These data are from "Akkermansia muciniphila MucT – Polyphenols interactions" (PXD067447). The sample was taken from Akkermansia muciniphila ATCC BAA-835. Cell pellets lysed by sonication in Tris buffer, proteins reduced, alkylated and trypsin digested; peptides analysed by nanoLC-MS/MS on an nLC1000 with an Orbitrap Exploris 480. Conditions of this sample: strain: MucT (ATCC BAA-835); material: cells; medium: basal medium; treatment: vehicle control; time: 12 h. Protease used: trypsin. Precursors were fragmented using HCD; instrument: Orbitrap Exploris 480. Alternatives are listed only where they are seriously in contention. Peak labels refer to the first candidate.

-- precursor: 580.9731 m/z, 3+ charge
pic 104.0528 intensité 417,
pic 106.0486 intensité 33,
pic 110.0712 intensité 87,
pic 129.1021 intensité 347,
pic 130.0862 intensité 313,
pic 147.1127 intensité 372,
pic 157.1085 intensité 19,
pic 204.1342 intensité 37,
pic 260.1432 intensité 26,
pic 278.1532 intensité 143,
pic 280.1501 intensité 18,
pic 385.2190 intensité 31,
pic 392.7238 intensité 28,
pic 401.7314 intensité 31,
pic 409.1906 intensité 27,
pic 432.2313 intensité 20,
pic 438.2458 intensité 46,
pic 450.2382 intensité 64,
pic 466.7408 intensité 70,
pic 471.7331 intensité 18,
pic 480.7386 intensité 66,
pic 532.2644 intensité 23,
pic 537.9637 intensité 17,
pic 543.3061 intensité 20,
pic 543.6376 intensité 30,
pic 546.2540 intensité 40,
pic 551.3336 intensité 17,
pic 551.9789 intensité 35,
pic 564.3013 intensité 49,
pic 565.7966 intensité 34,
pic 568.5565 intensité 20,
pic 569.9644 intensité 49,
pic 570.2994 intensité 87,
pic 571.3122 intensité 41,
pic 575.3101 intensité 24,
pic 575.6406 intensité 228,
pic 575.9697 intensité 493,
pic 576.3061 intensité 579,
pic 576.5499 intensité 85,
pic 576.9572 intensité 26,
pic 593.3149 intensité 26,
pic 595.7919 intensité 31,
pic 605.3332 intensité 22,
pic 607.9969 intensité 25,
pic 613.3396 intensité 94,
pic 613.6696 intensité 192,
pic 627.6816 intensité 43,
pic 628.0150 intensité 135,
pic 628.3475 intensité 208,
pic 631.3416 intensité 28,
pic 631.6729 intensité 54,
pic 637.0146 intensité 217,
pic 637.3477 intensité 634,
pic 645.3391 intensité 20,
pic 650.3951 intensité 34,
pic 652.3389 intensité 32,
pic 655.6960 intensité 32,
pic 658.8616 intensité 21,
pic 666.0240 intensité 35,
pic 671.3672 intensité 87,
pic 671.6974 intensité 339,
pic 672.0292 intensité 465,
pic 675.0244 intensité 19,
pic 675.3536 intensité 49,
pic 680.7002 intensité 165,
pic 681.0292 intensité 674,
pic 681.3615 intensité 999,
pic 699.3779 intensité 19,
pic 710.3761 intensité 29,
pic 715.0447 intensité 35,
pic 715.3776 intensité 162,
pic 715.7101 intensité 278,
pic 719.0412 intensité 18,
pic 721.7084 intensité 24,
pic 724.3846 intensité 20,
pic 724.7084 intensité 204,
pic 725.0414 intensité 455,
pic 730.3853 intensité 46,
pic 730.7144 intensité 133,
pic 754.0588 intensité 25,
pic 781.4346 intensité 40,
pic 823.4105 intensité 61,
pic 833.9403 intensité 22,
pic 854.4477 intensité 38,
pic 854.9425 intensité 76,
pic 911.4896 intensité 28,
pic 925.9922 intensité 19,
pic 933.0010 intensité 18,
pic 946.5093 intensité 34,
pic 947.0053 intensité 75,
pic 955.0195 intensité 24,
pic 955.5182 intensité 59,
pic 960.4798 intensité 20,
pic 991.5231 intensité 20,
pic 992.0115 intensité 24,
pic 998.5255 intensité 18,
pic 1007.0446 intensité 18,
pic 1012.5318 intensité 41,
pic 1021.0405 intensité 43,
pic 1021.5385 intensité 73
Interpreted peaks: 104.0528 (imm M) | 147.1127 (y1) | 129.1021 (y1-H2O) | 130.0862 (y1-NH3) | 110.0712 (imm H) | 480.7386 (b8^2) | 823.4105 (b7) | 438.2458 (y4) | 781.4346 (y7) | 546.2540 (b9^2) | 204.1342 (y2) | 650.3951 (y6) | 652.3389 (b11^2) | 595.7919 (b10^2) | 960.4798 (b8) | 471.7331 (b8-H2O^2) | 551.3336 (y5)
Likeliest peptide: FDRIFGSHMVLPHGK
Confidence in the match: 0.90
Molecular formula: C80H121N23O19S; Calculated monoisotopic mass: 1739.8930 Da; Mass error: +2.6 ppm; Matched intensity: 18%; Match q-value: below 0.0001; Source protein: Sialate O-acetylesterase domain-containing protein (Amuc_0454, B2UNI0); Protein positions: 25-39; Taxon: Akkermansia muciniphila; Order not shown by the fragments: F1-S7, P12-H13